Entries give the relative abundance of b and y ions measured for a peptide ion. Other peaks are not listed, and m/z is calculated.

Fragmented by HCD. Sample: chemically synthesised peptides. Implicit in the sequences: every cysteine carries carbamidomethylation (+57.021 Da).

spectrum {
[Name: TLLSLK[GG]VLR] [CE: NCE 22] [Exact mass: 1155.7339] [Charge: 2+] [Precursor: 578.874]
#MZ RelativeIntensity Annotation
175.119 50 y1
215.139 64 b2
288.203 14 y2
328.223 30 b3
387.271 16 y3
415.255 12 b4
471.808 100 y7^2
528.339 11 b5
629.409 32 y4
742.493 21 y5
829.525 88 y6
869.545 12 b7
942.609 71 y7
982.630 31 b8
}

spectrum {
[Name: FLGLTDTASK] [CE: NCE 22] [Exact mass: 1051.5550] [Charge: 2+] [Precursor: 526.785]
#MZ RelativeIntensity Annotation
261.160 55 b2
318.181 11 b3
406.230 2 y4
431.265 5 b4
453.251 6 y9^2
521.257 4 y5
622.304 21 y6
735.388 5 y7
792.410 100 y8
905.494 5 y9
}

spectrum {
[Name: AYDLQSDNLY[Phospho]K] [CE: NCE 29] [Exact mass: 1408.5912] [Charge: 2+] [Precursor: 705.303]
#MZ RelativeIntensity Annotation
147.113 4 y1
235.108 31 b2
350.135 100 b3
390.142 24 y2
463.219 10 b4
474.197 3 y7^2
503.227 9 y3
530.739 5 y8^2
591.277 4 b5
617.269 18 y4
669.784 5 y10^2
678.309 1 b6
732.296 17 y5
819.328 95 y6
947.387 14 y7
1020.463 1 b9
1060.471 33 y8
1175.498 64 y9
1338.561 1 y10
}

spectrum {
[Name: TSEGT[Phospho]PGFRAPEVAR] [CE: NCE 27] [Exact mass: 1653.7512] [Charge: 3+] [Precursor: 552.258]
#MZ RelativeIntensity Annotation
175.119 2 y1
189.087 23 b2
246.156 1 y2
286.164 2 y5^2
345.224 2 y3
399.733 2 y7^2
473.267 14 y8^2
474.267 2 y4
501.778 3 y9^2
550.304 100 y10^2
571.320 2 y5
640.811 3 y11^2
642.357 1 y6
669.322 32 y12^2
733.843 40 y13^2
777.359 30 y14^2
}

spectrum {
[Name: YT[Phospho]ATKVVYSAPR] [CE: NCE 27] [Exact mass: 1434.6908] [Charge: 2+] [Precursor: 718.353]
#MZ RelativeIntensity Annotation
175.119 5 y1
272.172 12 y2
343.209 10 y3
430.241 21 y4
460.272 7 y8^2
510.795 9 y9^2
517.169 4 b4
546.314 35 y10^2
593.304 62 y5
636.821 4 y11^2
645.264 3 b5
692.373 100 y6
744.333 4 b6
791.441 97 y7
843.401 3 b7
919.536 34 y8
1020.584 35 y9
1091.621 8 y10
}

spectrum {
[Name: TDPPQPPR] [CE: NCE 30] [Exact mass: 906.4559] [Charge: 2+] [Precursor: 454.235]
#MZ RelativeIntensity Annotation
175.119 1 y1
217.082 7 b2
297.672 19 y5^2
346.198 100 y6^2
369.224 11 y3
497.283 3 y4
594.336 23 y5
691.389 26 y6
}

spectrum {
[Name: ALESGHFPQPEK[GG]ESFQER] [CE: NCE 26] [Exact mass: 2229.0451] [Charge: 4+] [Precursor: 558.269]
#MZ RelativeIntensity Annotation
175.119 3 y1
185.128 46 b2
304.162 2 y2
314.171 6 b3
421.870 3 y9^3
432.220 8 y3
484.235 3 b9^2
496.907 3 y11^3
519.254 10 y7^2
579.289 11 y4
591.617 3 y13^3
595.283 3 b6
610.624 4 y14^3
632.302 100 y9^2
639.634 40 y15^3
666.321 30 y5
682.649 100 y16^3
720.343 10 y17^3
742.352 3 b7
744.857 24 y11^2
795.363 27 y6
818.392 13 y12^2
967.463 3 b9
1037.501 13 y7
1166.544 3 y8
1263.596 5 y9
}

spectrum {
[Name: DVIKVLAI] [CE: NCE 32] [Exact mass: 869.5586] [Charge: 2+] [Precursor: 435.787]
#MZ RelativeIntensity Annotation
132.102 100 y1
203.139 35 y2
215.103 51 b2
328.187 20 b3
415.292 6 y4
456.282 11 b4
543.386 28 y5
555.350 41 b5
656.471 46 y6
668.434 21 b6
739.471 14 b7
}

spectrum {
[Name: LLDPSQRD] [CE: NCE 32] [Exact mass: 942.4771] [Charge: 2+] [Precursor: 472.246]
#MZ RelativeIntensity Annotation
227.175 11 b2
290.146 1 y2
301.648 10 y5^2
342.202 5 b3
359.162 1 y6^2
418.204 2 y3
505.237 7 y4
602.289 100 y5
717.316 26 y6
830.400 6 y7
}

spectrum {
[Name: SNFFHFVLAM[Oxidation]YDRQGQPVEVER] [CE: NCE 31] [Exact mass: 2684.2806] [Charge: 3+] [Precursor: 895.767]
#MZ RelativeIntensity Annotation
175.119 49 y1
202.082 100 b2
304.162 4 y2
349.151 62 b3
403.230 17 y3
496.219 6 b4
532.273 6 y4
599.320 55 y10^2
633.278 35 b5
656.834 4 y11^2
728.394 26 y6
738.365 12 y12^2
780.346 32 b6
811.883 9 y13^2
847.402 22 y14^2
856.452 4 y7
879.415 17 b7
903.944 33 y15^2
913.474 10 y8
953.478 38 y16^2
979.454 6 b16^2
992.499 8 b8
1027.012 58 y17^2
1041.532 8 y9
1063.536 90 b9
1077.515 3 b18^2
1095.542 33 y18^2
1142.036 4 b19^2
1169.076 12 y19^2
1197.633 5 y10
1242.610 3 y20^2
}

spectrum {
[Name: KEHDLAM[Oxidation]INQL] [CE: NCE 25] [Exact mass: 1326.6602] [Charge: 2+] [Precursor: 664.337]
#MZ RelativeIntensity Annotation
132.102 3 y1
258.145 3 b2
260.160 18 y2
374.203 18 y3
395.204 7 b3
421.197 14 b7^2
477.739 9 b8^2
487.287 6 y4
510.231 10 b4
534.761 38 b9^2
598.790 100 b10^2
623.315 22 b5
634.323 8 y5
694.352 20 b6
705.360 7 y6
818.444 2 y7
841.387 29 b7
954.471 41 b8
1068.514 39 b9
1070.530 5 y9
1196.573 4 b10
}

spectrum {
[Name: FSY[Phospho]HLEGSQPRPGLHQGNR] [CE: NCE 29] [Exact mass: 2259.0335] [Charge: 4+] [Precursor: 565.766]
#MZ RelativeIntensity Annotation
175.119 6 y1
235.108 9 b2
306.154 21 y5^2
346.183 46 y3
429.165 7 b6^2
468.580 25 y13^3
474.242 98 y4
511.594 12 y14^3
549.289 26 y15^3
594.975 45 y16^3
596.274 22 b15^3
615.196 32 b4
638.960 7 b16^3
675.985 62 y17^3
702.366 60 y13^2
704.996 100 y18^3
728.280 10 b5
766.887 59 y14^2
823.430 19 y15^2
825.377 97 b14^2
857.323 20 b6
893.907 13 b15^2
}

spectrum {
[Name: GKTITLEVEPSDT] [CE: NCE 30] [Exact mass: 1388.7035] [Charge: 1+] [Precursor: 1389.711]
#MZ RelativeIntensity Annotation
186.124 10 b2
400.255 17 b4
419.177 52 y4
501.303 11 b5
614.387 29 b6
743.430 54 b7
842.498 64 b8
971.541 100 b9
}